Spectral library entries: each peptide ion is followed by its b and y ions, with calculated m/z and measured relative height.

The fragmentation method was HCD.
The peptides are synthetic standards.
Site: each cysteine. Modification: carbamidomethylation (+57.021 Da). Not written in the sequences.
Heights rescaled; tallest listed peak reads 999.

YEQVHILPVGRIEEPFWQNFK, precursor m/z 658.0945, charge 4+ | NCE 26
147.11  23 (y1)
293.11  104 (b2)
294.18  20 (y2)
329.15  72 (b5(2+))
361.68  40 (y5(2+))
385.70  164 (b6(2+))
408.22  38 (y3)
421.17  29 (b3)
442.24  83 (b7(2+))
483.75  74 (y7(2+))
490.76  13 (b8(2+))
536.28  61 (y4)
548.27  7 (y8(2+))
555.30  31 (b14(3+))
582.97  207 (y14(3+))
587.65  8 (b15(3+))
620.66  18 (y15(3+))
657.30  166 (b5)
698.70  5 (b17(3+))
703.40  7 (b12(2+))
704.05  59 (y17(3+))
722.36  179 (y5)
737.07  42 (y18(3+))
767.92  12 (b13(2+))
770.38  199 (b6)
775.89  90 (y12(2+))
779.75  124 (y19(3+))
822.77  178 (y20(3+))
825.43  61 (y13(2+))
832.44  280 (b14(2+))
869.43  31 (y6)
873.95  999 (y14(2+))
880.97  52 (b15(2+))
883.47  88 (b7)
930.49  123 (y15(2+))
954.50  103 (b16(2+))
966.48  44 (y7)
987.04  52 (y16(2+))
1047.54  13 (b17(2+))
1055.57  33 (y17(2+))
1095.53  10 (y8)

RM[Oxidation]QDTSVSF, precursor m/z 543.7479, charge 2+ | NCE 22
166.09  275 (y1)
253.12  999 (y2)
304.14  4 (b2)
324.64  7 (b5(2+))
352.19  36 (y3)
368.16  21 (b6(2+))
417.69  80 (b7(2+))
432.20  7 (b3)
439.22  18 (y4)
461.21  354 (b8(2+))
540.27  3 (y5)
547.23  19 (b4)
648.28  51 (b5)
655.29  1 (y6)
735.31  178 (b6)
783.35  1 (y7)
834.38  951 (b7)
921.41  229 (b8)

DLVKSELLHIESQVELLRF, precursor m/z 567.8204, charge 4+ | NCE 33
166.09  189 (y1)
229.12  298 (b2)
274.68  51 (y4(2+))
322.19  176 (y2)
328.19  86 (b3)
339.20  12 (y5(2+))
388.74  30 (y6(2+))
435.27  489 (y3)
455.59  20 (b12(3+))
518.30  312 (b9(2+))
548.36  940 (y4)
574.31  21 (b15(3+))
574.84  125 (b10(2+))
639.36  419 (b11(2+))
672.36  54 (b6)
677.40  999 (y5)
682.87  480 (b12(2+))
701.73  17 (b18(3+))
746.90  470 (b13(2+))
776.47  184 (y6)
785.44  18 (b7)
796.44  93 (b14(2+))
860.96  40 (b15(2+))
898.52  67 (b8)
1035.58  42 (b9)